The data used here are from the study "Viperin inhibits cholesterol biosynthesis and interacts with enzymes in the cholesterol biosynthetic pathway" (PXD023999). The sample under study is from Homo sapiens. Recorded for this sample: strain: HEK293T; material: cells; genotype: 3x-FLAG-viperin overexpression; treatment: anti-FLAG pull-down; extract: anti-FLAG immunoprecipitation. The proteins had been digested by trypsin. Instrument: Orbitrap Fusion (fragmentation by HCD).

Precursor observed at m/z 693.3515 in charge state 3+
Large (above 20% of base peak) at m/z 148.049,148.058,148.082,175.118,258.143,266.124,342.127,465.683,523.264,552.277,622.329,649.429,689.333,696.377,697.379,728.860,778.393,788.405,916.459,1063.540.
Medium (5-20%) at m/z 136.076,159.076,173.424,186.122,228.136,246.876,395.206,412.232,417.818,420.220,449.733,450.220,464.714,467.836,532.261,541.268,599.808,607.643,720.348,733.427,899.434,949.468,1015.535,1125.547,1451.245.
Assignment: TGVHQVPTENVQVHFTER
Confidence in the match: 99%
Alternatives: none
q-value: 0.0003
Species: Homo sapiens
Measured neutral mass: 2077.033 Da
Ions assigned:
ion	m/z
y1	175.12
y4	552.28
y5	689.33
y6	788.41
y7	916.46
y8	1015.54
y12^2	728.86
y13^2	778.39
b2	159.08
b3	258.14
b4	395.21
b5	523.26
b6	622.33
b9	949.47
b10^2	532.26
y7-17	899.43
y7-18^2	449.73
y7-17^2	450.22
y12-17^2	720.35
QV internal	228.14
HQ internal	266.12